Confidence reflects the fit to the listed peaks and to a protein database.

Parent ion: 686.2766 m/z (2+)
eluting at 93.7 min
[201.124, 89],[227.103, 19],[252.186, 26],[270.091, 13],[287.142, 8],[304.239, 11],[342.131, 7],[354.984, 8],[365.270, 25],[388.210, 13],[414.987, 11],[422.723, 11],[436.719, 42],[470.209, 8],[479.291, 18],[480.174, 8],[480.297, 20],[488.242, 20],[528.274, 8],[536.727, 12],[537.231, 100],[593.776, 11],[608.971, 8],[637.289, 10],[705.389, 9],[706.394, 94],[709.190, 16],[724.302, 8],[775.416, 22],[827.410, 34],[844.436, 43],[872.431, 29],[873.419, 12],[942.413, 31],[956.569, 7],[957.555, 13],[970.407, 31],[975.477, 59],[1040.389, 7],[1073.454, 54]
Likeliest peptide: SLMS(+79.97)S(+79.97)PEDLTK(+4.03) (0.99)
Modified residues: phosphorylation on S4, phosphorylation on S5 and a SILAC label on K11
Molecular formula: C50H84[2H]4N12O26P2S
Monoisotopic mass: 1370.5380 Da
Intensity explained: 54%
Backbone bonds with an ion: 6 of 10
Neutral mass: 1370.539 Da
Order taken from the database: S1-L2, P6-E7, T10-K11
Fragment annotation:
y2 252.186
y3 365.270
y4 480.297
y6 706.394
y8 1040.389
b2 201.124
y7-H3PO4 775.416
y7-H3PO4^2 388.210
y8-H3PO4 942.413
y9-H3PO4 1073.454
y9-H3PO4^2 537.231
y10-H3PO4^2 593.776
precursor-H3PO4^2 637.289
internal PE 227.103
internal PED 342.131

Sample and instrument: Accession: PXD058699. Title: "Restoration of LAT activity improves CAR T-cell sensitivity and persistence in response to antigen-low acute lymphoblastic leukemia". The sample was sourced from Homo sapiens. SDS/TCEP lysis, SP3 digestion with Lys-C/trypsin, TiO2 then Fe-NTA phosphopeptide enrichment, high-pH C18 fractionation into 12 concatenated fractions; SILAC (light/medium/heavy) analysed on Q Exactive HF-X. The sample: strain: Jurkat (CD22BBz CAR clone) co-incubated with NALM6; material: cells; time: 15 min co-incubation; extract: phosphopeptides (TiO2 and Fe-NTA enrichment); fraction: high pH fraction 6. Enzymatic digestion was performed using trypsin. For these measurements the instrument was Q Exactive HF-X and fragmentation was done by HCD.